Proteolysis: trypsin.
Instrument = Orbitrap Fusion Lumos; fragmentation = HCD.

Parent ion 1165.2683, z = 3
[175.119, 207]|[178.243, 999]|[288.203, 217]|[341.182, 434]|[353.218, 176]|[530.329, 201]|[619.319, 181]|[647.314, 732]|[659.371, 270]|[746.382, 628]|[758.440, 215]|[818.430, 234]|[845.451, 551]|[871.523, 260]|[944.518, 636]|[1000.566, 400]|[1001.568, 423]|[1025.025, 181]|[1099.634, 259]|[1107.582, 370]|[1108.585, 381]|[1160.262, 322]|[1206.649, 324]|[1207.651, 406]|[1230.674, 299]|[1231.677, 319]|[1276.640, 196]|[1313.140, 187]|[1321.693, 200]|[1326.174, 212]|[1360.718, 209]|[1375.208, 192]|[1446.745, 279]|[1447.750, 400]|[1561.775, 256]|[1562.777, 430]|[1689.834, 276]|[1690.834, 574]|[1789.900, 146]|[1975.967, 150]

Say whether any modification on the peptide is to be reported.
Yes, list cyclisation to pyroglutamate on the N-terminus.

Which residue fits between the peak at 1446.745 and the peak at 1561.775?
Observed 115.030, residue mass 115.027, matched to aspartate (D).

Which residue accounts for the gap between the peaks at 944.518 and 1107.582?
Observed difference: 163.064. Matching residue: tyrosine (Y). Residue mass: 163.063.

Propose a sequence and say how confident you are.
{"(pyro)-QIGVEHVVVYVNKADAVQDSEMVELVELEIR": "99%"}

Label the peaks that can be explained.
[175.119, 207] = y1|[178.243, 999] = n/a|[288.203, 217] = y2|[341.182, 434] = n/a|[353.218, 176] = n/a|[530.329, 201] = y4|[619.319, 181] = a6|[647.314, 732] = b6|[659.371, 270] = y5|[746.382, 628] = b7|[758.440, 215] = y6|[818.430, 234] = n/a|[845.451, 551] = b8|[871.523, 260] = y7|[944.518, 636] = b9|[1000.566, 400] = y8|[1001.568, 423] = y8 iso1|[1025.025, 181] = n/a|[1099.634, 259] = y9|[1107.582, 370] = b10|[1108.585, 381] = b10 iso1|[1160.262, 322] = n/a|[1206.649, 324] = b11|[1207.651, 406] = b11 iso1|[1230.674, 299] = y10|[1231.677, 319] = y10 iso1|[1276.640, 196] = n/a|[1313.140, 187] = n/a|[1321.693, 200] = n/a|[1326.174, 212] = n/a|[1360.718, 209] = n/a|[1375.208, 192] = n/a|[1446.745, 279] = y12|[1447.750, 400] = y12 iso1|[1561.775, 256] = y13|[1562.777, 430] = y13 iso1|[1689.834, 276] = y14|[1690.834, 574] = n/a|[1789.900, 146] = n/a|[1975.967, 150] = n/a

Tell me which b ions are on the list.
b6, b7, b8, b9, b10 and b11.